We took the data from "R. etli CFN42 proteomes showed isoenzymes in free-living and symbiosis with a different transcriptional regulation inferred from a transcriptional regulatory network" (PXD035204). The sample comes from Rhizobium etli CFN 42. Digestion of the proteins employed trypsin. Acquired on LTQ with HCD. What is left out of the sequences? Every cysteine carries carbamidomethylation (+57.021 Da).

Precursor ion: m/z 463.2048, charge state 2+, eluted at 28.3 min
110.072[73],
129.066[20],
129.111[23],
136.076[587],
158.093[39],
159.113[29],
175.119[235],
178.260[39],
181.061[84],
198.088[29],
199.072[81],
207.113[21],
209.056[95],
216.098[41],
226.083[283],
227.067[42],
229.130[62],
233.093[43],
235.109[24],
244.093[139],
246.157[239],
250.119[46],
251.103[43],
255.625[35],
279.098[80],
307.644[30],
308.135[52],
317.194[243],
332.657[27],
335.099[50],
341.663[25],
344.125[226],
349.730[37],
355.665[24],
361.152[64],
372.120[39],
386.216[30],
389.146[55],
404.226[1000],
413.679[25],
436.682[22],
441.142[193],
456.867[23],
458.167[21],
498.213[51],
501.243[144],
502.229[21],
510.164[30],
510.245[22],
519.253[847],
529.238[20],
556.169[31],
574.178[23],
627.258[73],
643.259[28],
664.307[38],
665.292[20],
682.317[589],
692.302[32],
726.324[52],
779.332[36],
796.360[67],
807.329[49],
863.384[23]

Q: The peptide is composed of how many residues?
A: 8 residues long.

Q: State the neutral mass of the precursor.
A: A neutral mass of 924.395 Da follows from (m/z − 1.00728) × 2.

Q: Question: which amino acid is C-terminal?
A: R = arginine.

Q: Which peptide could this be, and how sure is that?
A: ENYDSAAR (prob. 99%)

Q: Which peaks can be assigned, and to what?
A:
immonium Y	136.076
y1-NH3	158.093
y1	175.119
a2	216.098
b2-H2O	226.083
b2-NH3	227.067
y2-NH3	229.130
b2	244.093
y2	246.157
int(YD-CO)	251.103
int(YD)	279.098
y3	317.194
y6-H2O^2	332.657
y6^2	341.663
y4-H2O	386.216
b3-H2O	389.146
y4	404.226
y5-H2O	501.243
y5-NH3	502.229
y5	519.253
y6-H2O	664.307
y6-NH3	665.292
y6	682.317
y7-NH3	779.332
y7	796.360
Likely co-fragmented peptide: QADHAHVEYCR (3+), giving y3 498.213, y4 627.258, y5 726.324, y6 863.384